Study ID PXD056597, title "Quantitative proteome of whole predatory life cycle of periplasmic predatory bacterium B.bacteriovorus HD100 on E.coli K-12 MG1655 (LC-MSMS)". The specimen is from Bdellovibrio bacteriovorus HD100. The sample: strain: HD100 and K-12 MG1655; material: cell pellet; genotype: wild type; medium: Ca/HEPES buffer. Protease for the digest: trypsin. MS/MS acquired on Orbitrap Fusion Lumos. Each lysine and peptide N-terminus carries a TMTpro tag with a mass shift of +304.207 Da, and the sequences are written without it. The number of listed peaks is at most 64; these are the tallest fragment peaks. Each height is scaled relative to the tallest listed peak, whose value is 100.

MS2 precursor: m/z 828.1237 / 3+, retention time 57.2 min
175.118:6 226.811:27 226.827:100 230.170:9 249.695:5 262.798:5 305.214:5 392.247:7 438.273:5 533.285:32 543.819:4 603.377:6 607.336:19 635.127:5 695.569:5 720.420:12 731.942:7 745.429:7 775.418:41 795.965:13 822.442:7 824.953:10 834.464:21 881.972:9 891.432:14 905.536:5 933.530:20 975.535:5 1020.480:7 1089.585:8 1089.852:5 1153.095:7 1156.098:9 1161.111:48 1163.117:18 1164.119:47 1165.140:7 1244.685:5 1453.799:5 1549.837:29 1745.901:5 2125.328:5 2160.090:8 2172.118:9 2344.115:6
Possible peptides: {"STNINVPKEATADQVMR": "99%"}
PTMs: only the fixed ones | Elemental formula: C93[13C]14H182N26[15N]4O34S | Calculated monoisotopic mass: 2481.3507 Da | Mass error: -0.6 ppm | Explained intensity: 41% | Bond coverage: 9 of 16 | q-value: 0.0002 | From protein: PLD phosphodiesterase domain-containing protein (Bd1257, Q6MNJ6) | Location: 525-541 | Species: Bdellovibrio bacteriovorus | Precursor neutral mass: 2481.349 Da
Peak labels:
| m/z | ion |
|---|---|
| 175.118 | y1 |
| 305.214 | tag ion |
| 392.247 | b1 |
| 533.285 | y4 |
| 607.336 | b3 |
| 720.420 | b4 |
| 731.942 | b8^2 |
| 775.418 | y11^2 |
| 822.442 | p-NH3^3 |
| 824.953 | y12^2 |
| 834.464 | b5 |
| 881.972 | y13^2 |
| 891.432 | y8 |
| 905.536 | a6 |
| 933.530 | b6 |
| 975.535 | b13^2 |
| 1020.480 | y9 |
| 1549.837 | y11 |
| 1745.901 | y13-NH3 |